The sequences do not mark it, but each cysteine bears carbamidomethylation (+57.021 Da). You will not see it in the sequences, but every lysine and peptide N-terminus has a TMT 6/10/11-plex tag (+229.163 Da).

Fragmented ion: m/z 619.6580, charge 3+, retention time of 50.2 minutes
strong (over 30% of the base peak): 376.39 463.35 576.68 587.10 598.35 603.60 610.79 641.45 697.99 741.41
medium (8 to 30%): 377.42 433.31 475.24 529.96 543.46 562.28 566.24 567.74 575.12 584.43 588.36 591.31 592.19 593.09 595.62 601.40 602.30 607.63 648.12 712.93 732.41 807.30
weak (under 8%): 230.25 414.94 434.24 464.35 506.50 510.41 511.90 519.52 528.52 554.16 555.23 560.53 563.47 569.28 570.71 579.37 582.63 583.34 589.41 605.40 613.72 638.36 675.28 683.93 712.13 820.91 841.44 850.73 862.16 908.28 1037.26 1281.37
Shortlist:
1. DM(ox)TTITEDEISK (secure, 99%)
Calculated monoisotopic mass: 1855.9491 Da; Bonds covered: 8 of 11; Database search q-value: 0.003; Stretches of unproven order: D1-T3, D8-E9
Fragment ions: 376.39 is y1, 377.42 is y1 13C, 463.35 is y2, 475.24 is y6++, 510.41 is b7-H2O++, 519.52 is b7++, 567.74 is b8-H2O++, 576.68 is b8++ or y3, 582.63 is y8++, 593.09 is b3, 641.45 is b9++, 697.99 is b10++, 732.41 is b11-H2O++, 741.41 is b11++, 807.30 is b5

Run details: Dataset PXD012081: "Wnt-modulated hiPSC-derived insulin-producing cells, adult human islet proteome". Species sampled: Homo sapiens. The sample: run type: fraction series; material: hiPSC-derived pancreatic endocrine cells and adult pancreatic islets (mixed in TMT pool); extract: basic pH reversed-phase peptide fraction. The sample was digested using trypsin. Fragmentation: CID; instrument: Orbitrap Fusion. Expect fragment mass errors of up to 0.5 m/z.